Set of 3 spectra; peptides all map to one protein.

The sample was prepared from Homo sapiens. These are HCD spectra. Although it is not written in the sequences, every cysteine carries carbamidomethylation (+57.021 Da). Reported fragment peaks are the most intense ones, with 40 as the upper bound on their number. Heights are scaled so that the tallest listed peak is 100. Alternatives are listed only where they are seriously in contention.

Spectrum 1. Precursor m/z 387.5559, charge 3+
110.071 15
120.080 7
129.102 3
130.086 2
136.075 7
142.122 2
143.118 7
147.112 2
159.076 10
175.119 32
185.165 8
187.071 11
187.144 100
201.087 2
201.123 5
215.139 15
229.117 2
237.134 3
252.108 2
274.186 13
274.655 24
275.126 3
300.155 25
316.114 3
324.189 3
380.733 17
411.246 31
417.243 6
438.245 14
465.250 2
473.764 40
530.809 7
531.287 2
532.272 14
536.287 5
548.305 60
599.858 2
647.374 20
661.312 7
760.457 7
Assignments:
175.119	y1
274.186	y2
411.246	y3
548.305	y4
274.655	y4++
647.374	y5
324.189	y5++
760.457	y6
380.733	y6++
438.245	y7++
473.764	y8++
215.139	b2
465.250	y8-NH3++
187.144	a2
159.076	internal AD-CO
187.071	internal AD
201.123	internal DL-CO
229.117	internal DL
237.134	internal VH
275.126	internal HH
300.155	internal LAD
110.071	immonium H
Possible peptides:
* TLADLVHHVR | very high

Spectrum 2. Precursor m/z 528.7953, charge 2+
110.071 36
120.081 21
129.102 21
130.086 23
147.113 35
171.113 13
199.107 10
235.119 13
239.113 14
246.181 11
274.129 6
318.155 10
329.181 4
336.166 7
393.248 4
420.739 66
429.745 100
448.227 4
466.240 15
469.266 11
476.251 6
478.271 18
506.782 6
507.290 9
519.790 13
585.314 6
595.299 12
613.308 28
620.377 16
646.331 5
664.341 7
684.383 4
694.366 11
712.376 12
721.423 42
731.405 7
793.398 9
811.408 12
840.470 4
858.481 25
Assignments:
147.113	y1
246.181	y2
393.248	y3
507.290	y4
620.377	y5
721.423	y6
858.481	y7
429.745	y7++
478.271	y8++
199.107	b2
336.166	b3
664.341	b6
811.408	b7
129.102	y1-H2O
130.086	y1-NH3
840.470	y7-H2O
420.739	y7-H2O++
469.266	y8-H2O++
318.155	b3-H2O
646.331	b6-H2O
793.398	b7-H2O
171.113	a2
519.790	precursor-H2O++
235.119	internal PH
239.113	internal HT
329.181	internal TLN
466.240	internal HTLN
476.251	internal TLNF
110.071	immonium H
120.081	immonium F
Possible peptides:
* TPHTLNFVK | very high

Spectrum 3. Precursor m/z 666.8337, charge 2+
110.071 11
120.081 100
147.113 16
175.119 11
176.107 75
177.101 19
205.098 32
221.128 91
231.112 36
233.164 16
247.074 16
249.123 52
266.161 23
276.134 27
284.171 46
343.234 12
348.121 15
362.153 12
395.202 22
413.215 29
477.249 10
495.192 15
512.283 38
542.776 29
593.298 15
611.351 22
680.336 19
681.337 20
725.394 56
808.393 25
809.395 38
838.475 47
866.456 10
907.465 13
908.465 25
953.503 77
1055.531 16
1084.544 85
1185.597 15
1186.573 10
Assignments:
147.113	y1
284.171	y2
413.215	y3
512.283	y4
611.351	y5
725.394	y6
838.475	y7
953.503	y8
1084.544	y9
542.776	y9++
1185.597	y10
593.298	y10++
249.123	b2
495.192	b4
266.161	y2-H2O
395.202	y3-H2O
231.112	b2-H2O
362.153	b3-H2O
221.128	a2
247.074	internal MD
348.121	internal TMD
110.071	immonium H
120.081	immonium F
Possible peptides:
* FTMDLNVVEHK | very high

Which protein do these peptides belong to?
Transformation/transcription domain-associated protein (TRRAP, Q9Y4A5).